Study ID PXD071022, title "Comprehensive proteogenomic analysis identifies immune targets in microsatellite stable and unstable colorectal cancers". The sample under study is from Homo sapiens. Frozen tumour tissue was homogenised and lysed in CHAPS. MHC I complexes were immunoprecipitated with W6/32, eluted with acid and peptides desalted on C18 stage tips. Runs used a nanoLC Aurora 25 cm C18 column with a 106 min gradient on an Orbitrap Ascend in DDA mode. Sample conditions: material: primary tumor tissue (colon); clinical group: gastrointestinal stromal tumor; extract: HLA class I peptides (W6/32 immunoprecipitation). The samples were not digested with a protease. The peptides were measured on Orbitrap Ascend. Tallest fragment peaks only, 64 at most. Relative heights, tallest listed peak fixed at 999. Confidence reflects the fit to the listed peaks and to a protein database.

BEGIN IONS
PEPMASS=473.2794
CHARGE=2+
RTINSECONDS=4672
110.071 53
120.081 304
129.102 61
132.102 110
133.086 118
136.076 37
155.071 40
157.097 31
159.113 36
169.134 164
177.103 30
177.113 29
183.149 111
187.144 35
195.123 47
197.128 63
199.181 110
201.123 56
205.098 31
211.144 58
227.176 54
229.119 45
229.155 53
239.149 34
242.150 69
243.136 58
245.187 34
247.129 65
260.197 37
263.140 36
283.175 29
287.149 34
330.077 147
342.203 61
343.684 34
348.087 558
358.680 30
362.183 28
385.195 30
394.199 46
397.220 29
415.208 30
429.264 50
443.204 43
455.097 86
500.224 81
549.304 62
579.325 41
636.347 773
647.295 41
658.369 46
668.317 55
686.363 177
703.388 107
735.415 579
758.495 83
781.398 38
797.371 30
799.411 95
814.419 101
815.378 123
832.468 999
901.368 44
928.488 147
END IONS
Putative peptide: LPVGGFRSL
Reliability: very strong, 99%
Alternatives: none found
PTMs: none; Chemical formula: C44H72N12O11; Precursor mass error: -0.1 ppm; Matched intensity: 50%; Bond coverage: 5 of 8; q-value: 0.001; Source protein: E3 ubiquitin-protein ligase TRIP12 (TRIP12, Q14669); Protein positions: 1924-1932
Fragment assignments: 120.081 -> Imm-F, 129.102 -> int VG-CO, 132.102 -> y1, 157.097 -> int VG, 169.134 -> int PV-CO, 177.103 -> int GF-CO, 183.149 -> a2, 197.128 -> int PV, 201.123 -> y2-H2O, 205.098 -> int GF, 211.144 -> b2, 579.325 -> y5, 636.347 -> y6, 735.415 -> y7, 832.468 -> y8